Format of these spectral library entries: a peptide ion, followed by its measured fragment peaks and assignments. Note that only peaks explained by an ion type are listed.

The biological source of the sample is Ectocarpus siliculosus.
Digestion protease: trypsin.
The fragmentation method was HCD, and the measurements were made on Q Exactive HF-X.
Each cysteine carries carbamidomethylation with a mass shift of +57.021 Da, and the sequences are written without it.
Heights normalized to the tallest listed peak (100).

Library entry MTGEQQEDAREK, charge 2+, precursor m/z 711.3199
595.2775  100 [y10^2]; 645.8010  95 [y11^2]
503.2942  75 [y4]; 1189.5499  71 [y10]
875.4208  70 [y7]; 205.1009  67 [a2]
1003.4785  60 [y8]; 747.3610  54 [y6]
618.3215  54 [y5]; 233.0954  53 [b2]
702.8022  46 [prec-NH3^2]; 702.3071  37 [prec-H2O^2]
419.1598  32 [b4]; 104.0528  29 [imm. M]
159.0758  27 [internal TG]; 637.2809  26 [y11-NH3^2]
129.1018  21 [y1-H2O]; 391.1616  21 [a4]
290.1150  20 [b3]; 986.4482  20 [y8-NH3]
288.1174  19 [internal TGE]; 858.3865  18 [y7-NH3]
272.1043  17 [b3-H2O]; 493.7273  16 [y8-NH3^2]
258.1455  15 [y2-H2O]
P(correct): 0.99

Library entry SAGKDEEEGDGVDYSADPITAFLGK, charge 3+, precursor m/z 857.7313
846.5103  100 [y8]; 1119.6029  61 [y11]
961.5281  53 [y9]; 1032.5608  48 [y10]
1289.5138  40 [b13]; 1075.4060  37 [b11]
636.3602  36 [y6]; 1397.6873  33 [y13]
251.1016  32 [internal YS]; 464.2876  25 [y4]
1018.4057  25 [b10]; 204.1322  19 [y2]
423.7506  19 [y8^2]; 846.3416  18 [b8]
P(correct): 0.99